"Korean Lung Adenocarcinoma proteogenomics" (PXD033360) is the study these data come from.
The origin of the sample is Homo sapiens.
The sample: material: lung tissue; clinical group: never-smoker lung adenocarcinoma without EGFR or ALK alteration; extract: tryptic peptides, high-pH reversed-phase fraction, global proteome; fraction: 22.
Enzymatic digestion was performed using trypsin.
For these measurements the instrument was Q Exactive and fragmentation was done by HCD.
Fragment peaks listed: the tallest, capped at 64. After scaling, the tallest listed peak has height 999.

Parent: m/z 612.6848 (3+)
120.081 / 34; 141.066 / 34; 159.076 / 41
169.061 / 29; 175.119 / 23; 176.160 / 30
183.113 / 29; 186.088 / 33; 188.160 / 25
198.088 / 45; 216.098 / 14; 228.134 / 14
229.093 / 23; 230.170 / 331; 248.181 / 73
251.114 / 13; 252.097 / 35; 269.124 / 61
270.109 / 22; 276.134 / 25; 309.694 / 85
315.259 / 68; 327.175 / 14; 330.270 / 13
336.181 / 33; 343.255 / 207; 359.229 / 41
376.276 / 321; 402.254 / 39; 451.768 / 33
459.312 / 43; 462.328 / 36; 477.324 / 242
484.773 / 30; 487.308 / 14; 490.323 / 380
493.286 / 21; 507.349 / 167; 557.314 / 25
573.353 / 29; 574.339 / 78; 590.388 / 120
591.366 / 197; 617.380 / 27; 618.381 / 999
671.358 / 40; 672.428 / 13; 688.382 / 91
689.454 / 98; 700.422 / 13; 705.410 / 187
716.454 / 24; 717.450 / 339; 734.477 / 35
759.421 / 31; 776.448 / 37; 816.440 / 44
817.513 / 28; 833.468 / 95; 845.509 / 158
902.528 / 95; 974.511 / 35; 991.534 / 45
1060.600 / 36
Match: [TMT6plex]-LFQVQGTGANNTK[TMT6plex] - confident
Calculated mass: 1835.0307 Da
Mass error: +1.0 ppm
Explained intensity: 82%
Backbone bonds with an ion: 12 of 12
Protein match: Villin-1 (VIL1, P09327)
Residues: 517-529
Precursor neutral mass: 1835.033 Da
Residues the ladder does not order: none
Peaks accounted for: {"120.081": "imm. F", "141.066": "internal GT-H2O", "159.076": "internal GT", "186.088": "internal QG", "198.088": "internal NT-H2O", "216.098": "internal NT", "228.134": "internal QV", "229.093": "internal NN", "230.170": "cleaved tag", "276.134": "internal FQ", "315.259": "a(1)", "343.255": "b(1)", "376.276": "y(1)", "459.312": "y(2)-H2O", "462.328": "a(2)", "477.324": "y(2)", "490.323": "b(2)", "573.353": "y(3)-H2O", "574.339": "y(3)-NH3", "590.388": "a(3)", "591.366": "y(3)", "618.381": "b(3)", "688.382": "y(4)-NH3", "689.454": "a(4)", "700.422": "b(4)-NH3", "705.410": "y(4)", "717.450": "b(4)", "759.421": "y(5)-NH3", "776.448": "y(5)", "816.440": "y(6)-NH3", "817.513": "a(5)", "833.468": "y(6)", "845.509": "b(5)", "902.528": "b(6)", "974.511": "y(8)-NH3", "991.534": "y(8)", "1060.600": "b(8)"}